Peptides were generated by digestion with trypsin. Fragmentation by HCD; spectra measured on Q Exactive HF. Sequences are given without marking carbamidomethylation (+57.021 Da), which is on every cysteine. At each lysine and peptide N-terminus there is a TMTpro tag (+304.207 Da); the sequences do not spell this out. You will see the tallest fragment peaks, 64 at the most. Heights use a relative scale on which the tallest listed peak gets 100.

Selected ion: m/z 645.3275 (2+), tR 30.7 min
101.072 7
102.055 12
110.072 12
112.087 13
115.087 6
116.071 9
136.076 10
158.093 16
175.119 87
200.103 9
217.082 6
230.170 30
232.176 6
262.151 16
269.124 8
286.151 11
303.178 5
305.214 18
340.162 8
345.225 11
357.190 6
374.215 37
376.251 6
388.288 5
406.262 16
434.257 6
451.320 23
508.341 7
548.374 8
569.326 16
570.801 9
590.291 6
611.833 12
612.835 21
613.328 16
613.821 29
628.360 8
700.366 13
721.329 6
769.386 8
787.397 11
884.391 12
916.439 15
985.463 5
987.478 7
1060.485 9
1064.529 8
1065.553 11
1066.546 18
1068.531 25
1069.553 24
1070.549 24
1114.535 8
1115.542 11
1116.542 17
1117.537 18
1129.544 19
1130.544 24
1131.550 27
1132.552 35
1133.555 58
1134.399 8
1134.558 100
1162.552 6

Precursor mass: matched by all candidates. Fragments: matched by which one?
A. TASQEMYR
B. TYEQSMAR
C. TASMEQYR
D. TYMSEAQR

Candidate D.

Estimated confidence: near certain, 99%
Fragment ions: 175.119 -> y1 | 303.178 -> y2 | 374.215 -> y3 | 590.291 -> y5 | 721.329 -> y6 | 884.391 -> y7 | 406.262 -> b1 | 569.326 -> b2 | 700.366 -> b3 | 787.397 -> b4 | 916.439 -> b5 | 987.478 -> b6 | 1115.542 -> b7 | 158.093 -> y1-NH3 | 286.151 -> y2-NH3 | 357.190 -> y3-NH3 | 769.386 -> b4-H2O | 101.072 -> Imm-Q | 102.055 -> Imm-E | 112.087 -> Imm-R-NH3 | 136.076 -> Imm-Y | 305.214 -> cleaved tag